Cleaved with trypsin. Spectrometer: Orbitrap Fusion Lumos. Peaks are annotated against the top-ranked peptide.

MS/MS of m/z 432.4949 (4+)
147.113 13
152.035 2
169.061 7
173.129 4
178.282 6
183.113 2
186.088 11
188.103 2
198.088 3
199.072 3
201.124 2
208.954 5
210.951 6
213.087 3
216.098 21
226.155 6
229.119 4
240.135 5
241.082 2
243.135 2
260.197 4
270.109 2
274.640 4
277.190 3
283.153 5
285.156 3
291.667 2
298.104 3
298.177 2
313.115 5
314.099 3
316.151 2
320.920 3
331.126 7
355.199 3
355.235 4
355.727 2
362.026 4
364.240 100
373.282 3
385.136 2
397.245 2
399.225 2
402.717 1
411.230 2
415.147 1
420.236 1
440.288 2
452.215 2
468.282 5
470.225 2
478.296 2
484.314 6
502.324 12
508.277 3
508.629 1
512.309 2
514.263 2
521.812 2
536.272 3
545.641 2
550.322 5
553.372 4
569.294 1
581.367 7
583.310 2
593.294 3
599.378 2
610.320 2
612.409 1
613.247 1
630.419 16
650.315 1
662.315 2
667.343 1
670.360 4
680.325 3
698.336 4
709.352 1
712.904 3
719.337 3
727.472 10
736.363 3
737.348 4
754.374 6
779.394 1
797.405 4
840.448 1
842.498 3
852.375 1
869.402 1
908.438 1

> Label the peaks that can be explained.
147.113 y1 +K, 260.197 y2 +L, 373.282 y3 +L, 502.324 y4 +E, 630.419 y5 +K, 727.472 y6 +P, 364.240 y6 2+, 842.498 y7 +D, 478.296 y8 2+ +I, 521.812 y9 2+ +S, 550.322 y10 2+ +G, 186.088 b2 +GQ, 285.156 b3 +V, 484.314 y4-H2O, 612.409 y5-H2O, 355.235 y6-H2O 2+, 355.727 y6-NH3 2+, 712.904 y13-H2O 2+, 169.061 b2-NH3, 610.320 b6-H2O, 667.343 b7-H2O, 754.374 b8-H2O, 173.129 SI-CO internal, 183.113 SI-H2O internal, 201.124 SI internal, 213.087 DP internal, 226.155 PK internal, 229.119 ID internal, 243.135 EL internal, 316.151 SID internal, 355.199 PKE internal, 468.282 PKEL internal, 470.225 DPKE internal, 581.367 PKELL internal

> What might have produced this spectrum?
GQVLTEGSIDPKELLK - 0.99

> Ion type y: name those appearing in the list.
y1, y2, y3, y4, y5, y6, y7, y8, y9 and y10.

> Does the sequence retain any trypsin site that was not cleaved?
1 found, after K12.

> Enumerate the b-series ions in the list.
b2 and b3.

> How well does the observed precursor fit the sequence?
The deviation from the calculated m/z of 432.4951 is -0.4 ppm.